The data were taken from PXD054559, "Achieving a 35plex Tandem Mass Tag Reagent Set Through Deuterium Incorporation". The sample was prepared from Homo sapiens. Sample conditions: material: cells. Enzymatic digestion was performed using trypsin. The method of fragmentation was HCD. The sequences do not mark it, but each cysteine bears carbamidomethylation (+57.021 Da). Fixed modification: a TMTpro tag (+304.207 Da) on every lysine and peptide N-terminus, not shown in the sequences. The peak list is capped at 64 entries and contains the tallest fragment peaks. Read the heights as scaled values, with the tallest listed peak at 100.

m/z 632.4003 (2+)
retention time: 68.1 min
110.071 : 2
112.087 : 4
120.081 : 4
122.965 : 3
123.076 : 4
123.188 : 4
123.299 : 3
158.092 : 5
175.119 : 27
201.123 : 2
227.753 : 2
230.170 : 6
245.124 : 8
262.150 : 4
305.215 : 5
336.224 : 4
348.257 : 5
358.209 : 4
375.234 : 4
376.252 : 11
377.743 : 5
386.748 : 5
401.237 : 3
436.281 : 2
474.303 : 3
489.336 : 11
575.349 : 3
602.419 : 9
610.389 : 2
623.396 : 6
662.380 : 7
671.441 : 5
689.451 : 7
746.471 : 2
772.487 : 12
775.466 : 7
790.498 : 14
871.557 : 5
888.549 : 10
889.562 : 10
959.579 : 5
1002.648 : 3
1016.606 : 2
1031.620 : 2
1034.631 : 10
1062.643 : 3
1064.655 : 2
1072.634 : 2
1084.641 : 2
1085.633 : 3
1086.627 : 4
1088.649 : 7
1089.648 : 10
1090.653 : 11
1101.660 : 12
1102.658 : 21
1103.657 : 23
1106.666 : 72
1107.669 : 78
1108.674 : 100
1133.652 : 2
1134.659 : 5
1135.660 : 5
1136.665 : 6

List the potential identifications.
ALLSTVLSR
Match probability: 99%

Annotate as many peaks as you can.
112.087: imm R-NH3, 158.092: y1-NH3, 175.119: y1, 245.124: y2-NH3, 262.150: y2, 305.215: intact tag, 348.257: a1, 358.209: y3-NH3, 375.234: y3, 376.252: b1, 401.237: internal LSTV, 474.303: y4, 489.336: b2, 575.349: y5, 602.419: b3, 623.396: prec-H2O++, 662.380: y6, 671.441: b4-H2O, 689.451: b4, 772.487: b5-H2O, 775.466: y7, 790.498: b5, 871.557: b6-H2O, 888.549: y8, 889.562: b6, 1002.648: b7

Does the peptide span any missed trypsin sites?
No site was missed.

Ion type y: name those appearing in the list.
y1, y2, y3, y4, y5, y6, y7 and y8.

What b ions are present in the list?
b1, b2, b3, b4, b5, b6 and b7.